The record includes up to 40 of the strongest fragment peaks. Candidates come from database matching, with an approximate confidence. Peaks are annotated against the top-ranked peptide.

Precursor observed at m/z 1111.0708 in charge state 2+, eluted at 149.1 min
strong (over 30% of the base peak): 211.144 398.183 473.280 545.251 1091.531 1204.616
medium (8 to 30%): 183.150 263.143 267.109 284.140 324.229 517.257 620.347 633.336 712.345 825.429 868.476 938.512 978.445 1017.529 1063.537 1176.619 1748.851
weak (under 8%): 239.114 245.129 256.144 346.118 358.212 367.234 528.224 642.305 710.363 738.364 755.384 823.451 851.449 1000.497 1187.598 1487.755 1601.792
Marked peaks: 183.150 -> internal PI-CO; 211.144 -> internal PI; 239.114 -> a2; 245.129 -> internal FP; 256.144 -> internal PW-CO; 263.143 -> y2; 267.109 -> b2; 284.140 -> internal PW; 324.229 -> internal IIP; 346.118 -> internal C[+57.0215]GQ; 358.212 -> internal FPL; 367.234 -> internal PIGV; 398.183 -> internal PWN; 473.280 -> y4; 545.251 -> internal PWNF; 620.347 -> y5; 633.336 -> b6; 642.305 -> internal PWNFP; 755.384 -> internal PWNFPL; 978.445 -> b9; 1000.497 -> y8-NH3; 1017.529 -> y8; 1063.537 -> a10; 1091.531 -> b10; 1176.619 -> a11; 1187.598 -> b11-NH3; 1204.616 -> b11; 1487.755 -> b13; 1601.792 -> b14; 1748.851 -> b15
Proposed sequence: HEPIGVC[+57.0215]GQIIPWNFPLLM
Confidence in the match: 99%
Other contenders: none close
Modified residues: carbamidomethylation on C7 | Precursor mass error: +2.1 ppm | Protein: aldehyde dehydrogenase (NAD(+)) (LOC127367446, A0A8C4I7D7) | Taxon: Dicentrarchus labrax | Precursor neutral mass: 2220.127 Da | Termini: one end was not made by the enzyme

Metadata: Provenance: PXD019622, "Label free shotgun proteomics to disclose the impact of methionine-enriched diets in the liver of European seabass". The sample was prepared from Dicentrarchus labrax. Experimental condition: material: liver; time: 85 days of feeding. The digest was prepared with trypsin. Acquired on Q Exactive.